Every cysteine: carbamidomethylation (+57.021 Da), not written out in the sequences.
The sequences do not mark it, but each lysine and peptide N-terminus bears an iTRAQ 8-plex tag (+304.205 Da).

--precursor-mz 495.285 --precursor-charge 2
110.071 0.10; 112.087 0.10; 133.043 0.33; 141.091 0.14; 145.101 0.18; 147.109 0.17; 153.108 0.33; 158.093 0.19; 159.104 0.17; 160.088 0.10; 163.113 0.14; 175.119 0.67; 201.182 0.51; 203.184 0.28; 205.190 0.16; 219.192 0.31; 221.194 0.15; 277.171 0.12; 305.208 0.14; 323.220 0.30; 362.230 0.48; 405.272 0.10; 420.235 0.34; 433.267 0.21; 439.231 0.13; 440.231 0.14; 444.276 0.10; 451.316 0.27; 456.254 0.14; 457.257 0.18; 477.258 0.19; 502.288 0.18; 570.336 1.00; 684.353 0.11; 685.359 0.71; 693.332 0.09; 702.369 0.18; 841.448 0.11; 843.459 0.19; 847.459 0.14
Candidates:
- DGPAGLR (good, 95%)
Modified residues: only the fixed ones | Monoisotopic mass: 988.5608 Da | Cleavages seen: 4 of 6 | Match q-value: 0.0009 | From protein: Collagen type XI alpha 1 chain (COL11A1, A0A452EC96) | Protein positions: 1019-1025 | Measured neutral mass: 988.555 Da | Residues the ladder does not order: P3-G5
Fragment assignments: y1 (175.119), y6 (570.336), b1 (420.235), b2 (477.258), b5 (702.369), y1-NH3 (158.093), b5-H2O (684.353), R-NH3 immonium (112.087), tag ion (305.208)

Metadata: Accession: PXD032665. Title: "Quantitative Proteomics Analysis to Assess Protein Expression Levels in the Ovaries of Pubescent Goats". This one is from Capra hircus. Proteolysis was carried out with trypsin. MS/MS acquired on Q Exactive HF.